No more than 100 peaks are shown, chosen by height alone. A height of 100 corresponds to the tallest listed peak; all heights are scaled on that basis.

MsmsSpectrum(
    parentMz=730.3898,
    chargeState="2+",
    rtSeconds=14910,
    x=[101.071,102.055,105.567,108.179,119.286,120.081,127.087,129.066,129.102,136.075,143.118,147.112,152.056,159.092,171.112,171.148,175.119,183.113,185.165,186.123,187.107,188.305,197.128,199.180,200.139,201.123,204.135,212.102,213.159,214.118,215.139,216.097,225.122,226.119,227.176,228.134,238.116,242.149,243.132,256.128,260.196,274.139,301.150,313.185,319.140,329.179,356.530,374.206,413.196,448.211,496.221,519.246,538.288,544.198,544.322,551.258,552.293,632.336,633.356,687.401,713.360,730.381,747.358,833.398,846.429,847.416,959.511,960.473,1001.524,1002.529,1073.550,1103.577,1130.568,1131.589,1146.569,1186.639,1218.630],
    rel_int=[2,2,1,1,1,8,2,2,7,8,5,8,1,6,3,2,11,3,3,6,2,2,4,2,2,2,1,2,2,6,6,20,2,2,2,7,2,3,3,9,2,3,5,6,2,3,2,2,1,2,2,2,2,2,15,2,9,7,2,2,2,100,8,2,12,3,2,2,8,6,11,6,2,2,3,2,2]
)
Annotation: 175.119 y1 | 448.211 y4 | 519.246 y5 | 632.336 y6 | 747.358 y7 | 846.429 y8 | 959.511 y9 | 1073.550 y10 | 1186.639 y11 | 274.139 b3 | 256.128 b3-H2O | 216.097 int AGS | 242.149 int LAG | 329.179 int LAGS | 102.055 immonium E
First choice: SSVINLVDLAGSER - 99%
Precursor error: -1.9 ppm; Share of listed intensity explained: 24%; Bonds covered: 9 of 13; Precursor neutral mass: 1458.765 Da; Order not shown by the fragments: S1-V3, G11-E13

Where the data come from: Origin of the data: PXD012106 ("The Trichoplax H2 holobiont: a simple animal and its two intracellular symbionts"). The sample was taken from Trichoplax sp. H2. Conditions of this sample: material: whole animals. The proteins underwent trypsin digestion. Spectra were recorded on Q Exactive using HCD fragmentation.